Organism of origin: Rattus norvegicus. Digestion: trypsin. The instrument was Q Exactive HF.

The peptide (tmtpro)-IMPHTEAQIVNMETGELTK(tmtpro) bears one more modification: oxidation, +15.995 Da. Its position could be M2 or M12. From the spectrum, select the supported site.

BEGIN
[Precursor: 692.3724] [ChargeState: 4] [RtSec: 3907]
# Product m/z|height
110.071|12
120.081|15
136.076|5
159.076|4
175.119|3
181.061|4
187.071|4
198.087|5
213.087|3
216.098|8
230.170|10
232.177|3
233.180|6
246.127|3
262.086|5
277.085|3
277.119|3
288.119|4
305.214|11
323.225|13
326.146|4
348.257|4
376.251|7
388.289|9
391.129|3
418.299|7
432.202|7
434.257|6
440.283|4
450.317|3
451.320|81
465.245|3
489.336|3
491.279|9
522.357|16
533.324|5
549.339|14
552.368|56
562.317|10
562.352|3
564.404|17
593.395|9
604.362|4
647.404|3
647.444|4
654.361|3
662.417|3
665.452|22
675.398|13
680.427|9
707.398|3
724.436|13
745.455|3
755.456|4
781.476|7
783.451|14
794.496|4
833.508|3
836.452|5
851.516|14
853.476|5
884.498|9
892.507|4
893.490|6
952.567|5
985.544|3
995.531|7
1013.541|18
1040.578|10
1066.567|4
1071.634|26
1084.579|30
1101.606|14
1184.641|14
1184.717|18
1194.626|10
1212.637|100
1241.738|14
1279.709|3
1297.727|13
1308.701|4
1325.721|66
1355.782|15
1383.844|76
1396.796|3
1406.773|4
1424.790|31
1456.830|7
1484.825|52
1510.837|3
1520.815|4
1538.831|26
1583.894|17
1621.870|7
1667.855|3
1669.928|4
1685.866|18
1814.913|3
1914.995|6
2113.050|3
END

Supporting ion data: b7 at 1084.579, b9 at 1325.721 and b10 at 1424.790. Fit: M12, not M2. M12 carries the modification: (tmtpro)-IMPHTEAQIVNM(ox)ETGELTK(tmtpro).

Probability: 99%
Peak assignments:
y1	451.32
y2	552.37
y3	665.45
y4	794.50
y5	851.52
y6	952.57
b1	418.30
b2	549.34
b4	783.45
b5	884.50
b6	1013.54
b7	1084.58
b8	1212.64
b9	1325.72
b10	1424.79
b11	1538.83
b12	1685.87
b13	1814.91
y3-H2O	647.44
y5-H2O	833.51
b6-H2O	995.53
b7-H2O	1066.57
b8-H2O	1194.63
b9-NH3	1308.70
b9-H2O++	654.36
b10-H2O	1406.77
b11-H2O	1520.82
b12-CH4SO	1621.87
b12-H2O	1667.86
a4	755.46
a6	985.54
a8	1184.64
a9	1297.73
a10	1396.80
a11	1510.84
internal-TG	159.08
internal-GE	187.07
internal-NM(ox)	262.09
internal-M(ox)E	277.09
internal-ETG	288.12
internal-NM(ox)E	391.13
Imm-H	110.07
cleaved tag	305.21